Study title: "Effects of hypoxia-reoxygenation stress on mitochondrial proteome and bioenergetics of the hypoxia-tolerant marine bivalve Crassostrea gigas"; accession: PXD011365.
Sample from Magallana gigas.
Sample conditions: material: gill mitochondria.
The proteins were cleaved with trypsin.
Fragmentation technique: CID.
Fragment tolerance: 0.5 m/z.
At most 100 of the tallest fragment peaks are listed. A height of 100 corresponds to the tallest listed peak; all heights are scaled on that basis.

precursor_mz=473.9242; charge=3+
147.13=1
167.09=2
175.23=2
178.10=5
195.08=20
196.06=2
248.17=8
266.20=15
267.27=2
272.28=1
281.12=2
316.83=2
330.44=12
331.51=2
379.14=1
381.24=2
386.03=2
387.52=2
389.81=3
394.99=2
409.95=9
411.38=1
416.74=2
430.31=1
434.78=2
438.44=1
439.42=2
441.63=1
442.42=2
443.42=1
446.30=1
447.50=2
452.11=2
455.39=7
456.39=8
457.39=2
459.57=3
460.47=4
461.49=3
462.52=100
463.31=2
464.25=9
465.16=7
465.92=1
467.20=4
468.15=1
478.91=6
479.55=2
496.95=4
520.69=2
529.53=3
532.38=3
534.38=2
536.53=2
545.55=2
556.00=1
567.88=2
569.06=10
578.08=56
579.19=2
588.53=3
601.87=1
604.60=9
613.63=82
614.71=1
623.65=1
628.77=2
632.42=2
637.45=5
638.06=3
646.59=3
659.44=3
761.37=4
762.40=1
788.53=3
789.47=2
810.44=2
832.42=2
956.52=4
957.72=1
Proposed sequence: GHAPTPAEAKELAK, 0.99
Elemental formula: C62H102N18O20
Error: -0.7 ppm
Share of listed intensity explained: 52%
Backbone bonds with an ion: 8 of 13
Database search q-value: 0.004
Protein match: Uncharacterized protein (CGI_10005411, K1R4R5)
Observed mass: 1418.751 Da
Cleavage: one end was not made by the enzyme
Order not shown by the fragments: G1-H2, P6-A7, K10-A13
Fragment assignments:
613.63 y12 2+
578.08 y11 2+
195.08 b2
266.20 b3
330.44 y6 2+
569.06 y11-H2O 2+
464.25 b5
604.60 y12-H2O 2+
248.17 b3-H2O
478.91 y9 2+
637.45 b13 2+
956.52 y9
761.37 b8
529.53 y10 2+
588.53 y5
659.44 y6
788.53 y7
381.24 b8 2+
762.40 b8 M+1
957.72 y9 M+1